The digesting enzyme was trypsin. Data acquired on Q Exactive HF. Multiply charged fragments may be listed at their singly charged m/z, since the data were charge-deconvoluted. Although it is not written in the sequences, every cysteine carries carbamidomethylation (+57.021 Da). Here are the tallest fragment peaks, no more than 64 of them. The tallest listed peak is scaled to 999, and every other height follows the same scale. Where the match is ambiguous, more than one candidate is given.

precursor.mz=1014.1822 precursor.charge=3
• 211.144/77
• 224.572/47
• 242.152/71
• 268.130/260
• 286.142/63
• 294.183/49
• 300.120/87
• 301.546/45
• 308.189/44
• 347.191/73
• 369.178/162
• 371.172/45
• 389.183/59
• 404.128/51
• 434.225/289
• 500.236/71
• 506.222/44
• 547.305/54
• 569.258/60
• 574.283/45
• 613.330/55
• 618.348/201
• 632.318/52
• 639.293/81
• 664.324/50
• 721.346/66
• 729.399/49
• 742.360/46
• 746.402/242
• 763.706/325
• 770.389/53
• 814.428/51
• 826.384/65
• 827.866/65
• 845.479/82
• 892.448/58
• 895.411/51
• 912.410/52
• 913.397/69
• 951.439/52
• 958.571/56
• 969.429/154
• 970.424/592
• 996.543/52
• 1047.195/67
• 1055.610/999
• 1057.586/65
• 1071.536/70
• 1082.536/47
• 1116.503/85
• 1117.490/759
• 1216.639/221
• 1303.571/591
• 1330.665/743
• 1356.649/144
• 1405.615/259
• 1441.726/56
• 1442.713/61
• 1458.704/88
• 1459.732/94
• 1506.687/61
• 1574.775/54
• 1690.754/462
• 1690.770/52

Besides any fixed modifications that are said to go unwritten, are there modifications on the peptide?
No, none to report.

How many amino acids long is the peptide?
Residue count: 28.

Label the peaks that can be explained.
347.19 → y(3)
434.23 → y(4)
547.31 → y(5)
618.35 → y(6)
746.40 → y(7)
845.48 → y(8)
958.57 → y(9)
1055.61 → y(10)
1330.67 → y(12)
1458.70 → y(13)
500.24 → b(5)
613.33 → b(6)
1071.54 → b(10)
1356.65 → b(13)
1441.73 → y(13)-NH3
721.35 → y(13)-NH3++
286.14 → int(LDG)
300.12 → int(PSD)
371.17 → int(CPI)

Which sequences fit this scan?
1) LSPSDLSLEELDGLLQDCPIVQALSAEK (confidence 99%)

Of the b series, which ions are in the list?
b5, b6, b10 and b13.

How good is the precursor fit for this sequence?
Compared with the calculated m/z (1014.1847), the error amounts to -2.4 ppm.

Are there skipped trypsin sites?
Zero.

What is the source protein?
Uncharacterized protein (SMACR_00972, A0A8S8ZHI4), residues 40 to 67.